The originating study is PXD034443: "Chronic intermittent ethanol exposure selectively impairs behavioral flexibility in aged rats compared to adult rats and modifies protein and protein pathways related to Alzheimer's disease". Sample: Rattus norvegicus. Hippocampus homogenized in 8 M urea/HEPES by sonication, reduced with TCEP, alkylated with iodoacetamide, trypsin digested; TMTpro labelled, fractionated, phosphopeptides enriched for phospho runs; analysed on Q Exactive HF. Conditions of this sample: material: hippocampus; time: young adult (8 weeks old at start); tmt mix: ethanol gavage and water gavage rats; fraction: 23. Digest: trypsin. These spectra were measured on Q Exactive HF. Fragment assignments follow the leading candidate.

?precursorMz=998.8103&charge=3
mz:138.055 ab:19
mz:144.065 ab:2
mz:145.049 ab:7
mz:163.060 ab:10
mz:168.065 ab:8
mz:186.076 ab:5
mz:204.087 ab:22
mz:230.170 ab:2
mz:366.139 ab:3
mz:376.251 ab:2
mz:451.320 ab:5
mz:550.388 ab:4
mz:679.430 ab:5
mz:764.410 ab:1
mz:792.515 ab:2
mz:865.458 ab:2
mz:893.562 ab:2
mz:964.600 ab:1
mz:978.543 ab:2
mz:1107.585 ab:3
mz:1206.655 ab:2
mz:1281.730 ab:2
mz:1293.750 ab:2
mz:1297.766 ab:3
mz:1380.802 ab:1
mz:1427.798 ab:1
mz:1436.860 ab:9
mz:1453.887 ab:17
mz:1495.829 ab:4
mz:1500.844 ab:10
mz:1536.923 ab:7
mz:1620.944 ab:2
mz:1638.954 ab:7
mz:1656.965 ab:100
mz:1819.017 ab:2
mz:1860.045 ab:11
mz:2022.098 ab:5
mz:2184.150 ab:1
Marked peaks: 1656.97 Y1+; 204.09 HexNAc; 138.06 HexNAc fragment; 1453.89 Y0+; 1860.05 Y2+; 168.07 HexNAc-2H2O; 451.32 y1+; 679.43 y3+; 186.08 HexNAc-H2O; 2022.10 Y3+; 550.39 y2+; 366.14 HexHexNAc; 792.52 y4+; 893.56 y5+; 376.25 b1+; 144.07 HexNAc fragment; 2184.15 Y4+; 964.60 y6+
Sequence: [TMTpro]-AN[Glycan:HexNAc2Hex7]ATIEVK[TMTpro]
P(correct): 90%
Monoisotopic mass: 2993.4082 Da; Mass error: +0.3 ppm; Share of listed intensity explained: 73%; Bond coverage: 7 of 7; From protein: Neuroplastin (Nptn, P97546); Measured neutral mass: 2993.409 Da; Residues whose order the peaks leave open: none